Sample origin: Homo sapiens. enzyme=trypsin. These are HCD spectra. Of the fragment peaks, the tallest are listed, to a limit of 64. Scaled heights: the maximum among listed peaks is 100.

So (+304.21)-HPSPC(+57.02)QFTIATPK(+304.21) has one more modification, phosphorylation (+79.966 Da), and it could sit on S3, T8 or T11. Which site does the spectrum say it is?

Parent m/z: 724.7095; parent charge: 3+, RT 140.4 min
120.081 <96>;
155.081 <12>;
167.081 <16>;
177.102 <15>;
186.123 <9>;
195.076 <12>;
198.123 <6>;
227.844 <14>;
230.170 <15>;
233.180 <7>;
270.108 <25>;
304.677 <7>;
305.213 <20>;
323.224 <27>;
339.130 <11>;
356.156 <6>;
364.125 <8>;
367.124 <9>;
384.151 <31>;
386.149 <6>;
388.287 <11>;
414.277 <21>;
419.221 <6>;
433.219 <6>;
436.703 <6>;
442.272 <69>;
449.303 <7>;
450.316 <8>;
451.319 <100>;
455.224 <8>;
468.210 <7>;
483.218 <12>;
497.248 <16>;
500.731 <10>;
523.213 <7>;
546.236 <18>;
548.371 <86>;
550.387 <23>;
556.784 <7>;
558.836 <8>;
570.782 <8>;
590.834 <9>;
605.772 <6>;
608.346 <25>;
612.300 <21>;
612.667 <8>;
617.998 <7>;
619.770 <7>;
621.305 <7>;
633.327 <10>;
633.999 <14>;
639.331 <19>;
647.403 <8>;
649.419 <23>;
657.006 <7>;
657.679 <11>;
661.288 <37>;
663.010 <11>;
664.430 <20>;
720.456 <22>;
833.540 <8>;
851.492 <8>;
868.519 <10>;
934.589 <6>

b6 2+ at 546.236, b7 2+ at 619.770 and y6 at 934.589 will fit S3 but will not fit T8. Checked against b6 2+ at 546.236, y3 at 649.419 and y4 at 720.456: S3 fits, no fit for T11. The modification resides on S3; written in full, (+304.21)-HPS(+79.97)PC(+57.02)QFTIATPK(+304.21).

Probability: 99%
Identified fragments: 451.319 (y1 +K(+304.21)) | 548.371 (y2 +P) | 649.419 (y3 +T) | 720.456 (y4 +A) | 833.540 (y5 +I) | 934.589 (y6 +T) | 442.272 (b1 +(+304.21)-H) | 546.236 (b6 2+) | 619.770 (b7 2+ +F) | 608.346 (b3-H3PO4) | 304.677 (b3-H3PO4 2+) | 433.219 (b5-H3PO4 2+) | 497.248 (b6-H3PO4 2+) | 570.782 (b7-H3PO4 2+) | 621.305 (b8-H3PO4 2+) | 661.288 (b8-H2O 2+) | 414.277 (a1) | 386.149 (int(PC(+57.02)Q)) | 120.081 (immonium F) | 305.213 (whole tag)